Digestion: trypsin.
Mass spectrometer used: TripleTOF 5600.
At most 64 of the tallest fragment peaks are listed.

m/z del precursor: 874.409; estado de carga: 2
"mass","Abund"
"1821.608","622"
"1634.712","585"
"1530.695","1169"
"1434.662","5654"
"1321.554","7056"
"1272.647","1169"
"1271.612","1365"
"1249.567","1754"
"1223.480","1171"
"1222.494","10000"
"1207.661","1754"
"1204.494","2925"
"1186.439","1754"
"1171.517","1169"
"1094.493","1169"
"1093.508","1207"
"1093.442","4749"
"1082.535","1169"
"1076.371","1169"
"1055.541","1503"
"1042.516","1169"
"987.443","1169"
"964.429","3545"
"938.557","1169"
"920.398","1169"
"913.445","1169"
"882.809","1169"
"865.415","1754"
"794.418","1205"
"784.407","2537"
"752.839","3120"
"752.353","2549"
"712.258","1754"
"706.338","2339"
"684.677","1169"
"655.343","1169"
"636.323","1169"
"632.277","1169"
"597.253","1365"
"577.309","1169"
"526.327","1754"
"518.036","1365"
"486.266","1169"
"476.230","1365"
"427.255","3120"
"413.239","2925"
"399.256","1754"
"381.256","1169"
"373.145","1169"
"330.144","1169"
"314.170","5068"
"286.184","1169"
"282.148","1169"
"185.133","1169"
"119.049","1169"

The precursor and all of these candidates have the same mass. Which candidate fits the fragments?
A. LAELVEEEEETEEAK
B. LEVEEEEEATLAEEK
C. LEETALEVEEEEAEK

A
Count the b and y ions that match: 15 for A, 2 for B and 2 for C.

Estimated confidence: 0.99
Assignments: 314.170: b3+, 413.239: internal AELV, 427.255: b4+, 476.230: y4+, 526.327: b5+, 706.338: y6+, 784.407: b7+, 865.415: p-H2O++, 913.445: b8+, 964.429: y8+, 1093.442: y9+, 1171.517: b10+, 1204.494: y10-H2O+, 1222.494: y10+, 1321.554: y11+, 1434.662: y12+, 1530.695: b13+, 1634.712: y14+